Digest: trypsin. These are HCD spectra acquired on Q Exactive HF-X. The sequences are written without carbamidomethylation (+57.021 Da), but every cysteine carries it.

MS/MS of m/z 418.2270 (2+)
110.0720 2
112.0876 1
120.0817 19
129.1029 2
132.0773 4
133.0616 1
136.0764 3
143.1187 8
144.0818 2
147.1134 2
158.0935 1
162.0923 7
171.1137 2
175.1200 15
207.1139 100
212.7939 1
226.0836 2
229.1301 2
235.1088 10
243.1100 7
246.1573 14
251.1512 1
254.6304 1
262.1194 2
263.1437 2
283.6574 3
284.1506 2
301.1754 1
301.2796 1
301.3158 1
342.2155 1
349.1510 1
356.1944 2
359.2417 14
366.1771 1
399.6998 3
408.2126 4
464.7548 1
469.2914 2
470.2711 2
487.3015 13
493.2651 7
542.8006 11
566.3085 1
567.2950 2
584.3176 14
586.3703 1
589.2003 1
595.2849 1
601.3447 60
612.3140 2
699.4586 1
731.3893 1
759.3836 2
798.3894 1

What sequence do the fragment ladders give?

Precursor: m/z 418.2270; charge: 2+; neutral mass: 834.439 Da.

With water plus a proton (19.018) as the starting point, the y ladder from the C-terminus reads:
y1 175.1200: +156.1022 = R
y2 246.1573: +71.0373 = A
y3 359.2417: +113.0844 = L/I
y4 487.3015: +128.0598 = Q
y5 601.3447: +114.0432 = N
What remains between the final y ion and the whole peptide (MH+)? 234.10 = a mass that would fit A + Y, or F + S, or H + P

The b ions, taken from the N-terminus, build up from a proton (1.007):
b2 235.1088: +234.1015 = a mass that would fit A + Y, or F + S, or H + P
b3 349.1510: +114.0422 = N

Combined: [234.1015]NQLAR. These steps give only the mass of each gap. I and L are not distinguished.

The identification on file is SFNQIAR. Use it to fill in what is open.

- SF: calculated 234.100, observed 234.1015
The whole peptide comes to 834.435 Da, against 834.439 measured.

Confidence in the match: 0.99
Matched peaks:
y1+: 175.1200
y2+: 246.1573
y3+: 359.2417
y4+: 487.3015
y5+: 601.3447
y5++: 301.1754
b2+: 235.1088
b3+: 349.1510
y1-NH3+: 158.0935
y2-NH3+: 229.1301
y3-NH3+: 342.2155
y4-H2O+: 469.2914
y4-NH3+: 470.2711
y5-NH3+: 584.3176
y6-NH3+: 731.3893
a2+: 207.1139
internal NQ: 243.1100
internal FN: 262.1194
internal NQI: 356.1944
imm R-NH3: 112.0876
imm F: 120.0817